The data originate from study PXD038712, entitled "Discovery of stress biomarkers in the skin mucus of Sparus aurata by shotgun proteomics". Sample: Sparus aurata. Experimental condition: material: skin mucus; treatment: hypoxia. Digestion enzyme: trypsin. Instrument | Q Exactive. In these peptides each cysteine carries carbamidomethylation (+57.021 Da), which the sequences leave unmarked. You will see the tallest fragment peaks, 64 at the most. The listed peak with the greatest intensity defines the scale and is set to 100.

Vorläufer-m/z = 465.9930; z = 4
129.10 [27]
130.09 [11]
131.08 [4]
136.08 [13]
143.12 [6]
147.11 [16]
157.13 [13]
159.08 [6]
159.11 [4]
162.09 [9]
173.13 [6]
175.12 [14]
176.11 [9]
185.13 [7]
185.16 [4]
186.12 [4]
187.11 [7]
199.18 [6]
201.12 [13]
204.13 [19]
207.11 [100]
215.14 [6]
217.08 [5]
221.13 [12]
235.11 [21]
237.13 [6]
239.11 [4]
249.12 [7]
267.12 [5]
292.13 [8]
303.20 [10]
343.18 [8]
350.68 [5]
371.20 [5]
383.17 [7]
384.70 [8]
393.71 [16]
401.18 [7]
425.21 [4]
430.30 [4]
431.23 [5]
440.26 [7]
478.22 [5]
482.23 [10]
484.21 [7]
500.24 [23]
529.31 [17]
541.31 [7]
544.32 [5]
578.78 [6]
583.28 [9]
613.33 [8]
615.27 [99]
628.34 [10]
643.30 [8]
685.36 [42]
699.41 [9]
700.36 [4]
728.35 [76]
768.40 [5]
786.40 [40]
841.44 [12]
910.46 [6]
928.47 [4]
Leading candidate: DERVDLLSFTGSTHVGK
Est. probability: 99%
Modifications: none | Precursor error: +2.8 ppm | Cleavages seen: 14 of 16 | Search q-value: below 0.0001 | Protein: aldehyde dehydrogenase (NAD(+)) (ALDH7A1, A0A671URL5) | Position in protein: 255-271 | Organism: Sparus aurata | Observed mass: 1859.943 Da | Order not shown by the fragments: D1-R3
Peak identities: [(147.11, "y1"), (204.13, "y2"), (303.20, "y3"), (440.26, "y4"), (541.31, "y5"), (628.34, "y6"), (685.36, "y7"), (343.18, "y7++"), (786.40, "y8"), (393.71, "y8++"), (401.18, "b3"), (500.24, "b4"), (615.27, "b5"), (728.35, "b6"), (841.44, "b7"), (928.47, "b8"), (129.10, "y1-H2O"), (130.09, "y1-NH3"), (186.12, "y2-H2O"), (187.11, "y2-NH3"), (768.40, "y8-H2O"), (384.70, "y8-H2O++"), (383.17, "b3-H2O"), (482.23, "b4-H2O"), (910.46, "b8-H2O"), (217.08, "a2"), (700.36, "a6"), (131.08, "int(TG-CO)"), (159.08, "int(TG)"), (173.13, "int(LS-CO)"), (201.12, "int(LS)"), (207.11, "int(SF-CO)"), (221.13, "int(FT-CO)"), (235.11, "int(SF)"), (237.13, "int(HV)"), (239.11, "int(TH)"), (249.12, "int(FT)"), (371.20, "int(RVD)"), (425.21, "int(STHV)")]